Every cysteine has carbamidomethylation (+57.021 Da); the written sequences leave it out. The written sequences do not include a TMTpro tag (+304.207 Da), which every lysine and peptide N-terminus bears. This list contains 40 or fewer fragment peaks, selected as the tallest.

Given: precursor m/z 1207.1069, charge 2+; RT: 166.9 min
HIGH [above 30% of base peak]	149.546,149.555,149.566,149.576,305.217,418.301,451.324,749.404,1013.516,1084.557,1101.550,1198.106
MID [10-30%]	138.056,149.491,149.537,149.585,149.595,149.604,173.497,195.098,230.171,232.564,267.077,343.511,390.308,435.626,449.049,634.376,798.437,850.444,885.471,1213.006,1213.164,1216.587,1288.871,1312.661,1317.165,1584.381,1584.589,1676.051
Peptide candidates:
#1 ISEDTYALDSESSMEK (confidence 0.99)
Formula: C90[13C]14H167N19[15N]4O39S
Monoisotopic mass: 2412.1863 Da
Mass error: +5.3 ppm
Explained intensity: 44%
Bond coverage: 11 of 15
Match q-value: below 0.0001
Taxon: Mus musculus
Order not fixed by the main ion series: S2-E3, S10-E11, S13-E15
Peak assignments: [(418.301, "b1"), (451.324, "y1"), (1084.557, "b7"), (305.217, "intact tag"), (1013.516, "b6"), (749.404, "b4"), (1101.550, "y7"), (1198.106, "p-H2O++"), (885.471, "y5"), (1312.661, "b9"), (390.308, "a1"), (850.444, "b5"), (798.437, "y4"), (1216.587, "y8"), (634.376, "b3")]

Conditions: In terms of species, the sample is from Mus musculus. Enzyme used for proteolysis: trypsin. MS2 spectra: HCD, acquired on Orbitrap Fusion.